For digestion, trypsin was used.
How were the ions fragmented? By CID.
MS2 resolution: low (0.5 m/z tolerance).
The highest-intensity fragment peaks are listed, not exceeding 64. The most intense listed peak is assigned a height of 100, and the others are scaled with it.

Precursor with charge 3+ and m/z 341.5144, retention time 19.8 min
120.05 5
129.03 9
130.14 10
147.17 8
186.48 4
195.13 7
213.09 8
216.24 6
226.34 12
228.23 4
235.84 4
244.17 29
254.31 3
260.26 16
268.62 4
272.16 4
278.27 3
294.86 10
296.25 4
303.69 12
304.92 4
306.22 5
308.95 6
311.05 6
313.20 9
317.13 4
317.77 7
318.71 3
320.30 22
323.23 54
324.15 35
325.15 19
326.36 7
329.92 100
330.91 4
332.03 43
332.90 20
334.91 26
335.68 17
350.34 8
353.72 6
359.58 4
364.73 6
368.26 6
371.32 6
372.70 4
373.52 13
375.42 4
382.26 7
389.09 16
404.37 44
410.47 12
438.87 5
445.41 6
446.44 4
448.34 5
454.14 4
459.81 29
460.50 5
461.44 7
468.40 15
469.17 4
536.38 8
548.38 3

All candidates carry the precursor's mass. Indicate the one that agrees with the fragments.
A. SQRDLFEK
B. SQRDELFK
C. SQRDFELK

C = SQRDFELK.

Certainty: very high, 99%
Fragment matches: [(120.05, "Imm-F"), (130.14, "y1-NH3"), (147.17, "y1"), (216.24, "b2"), (244.17, "b4^2"), (260.26, "y2"), (389.09, "y3"), (404.37, "y6^2"), (468.40, "y7^2"), (536.38, "y4")]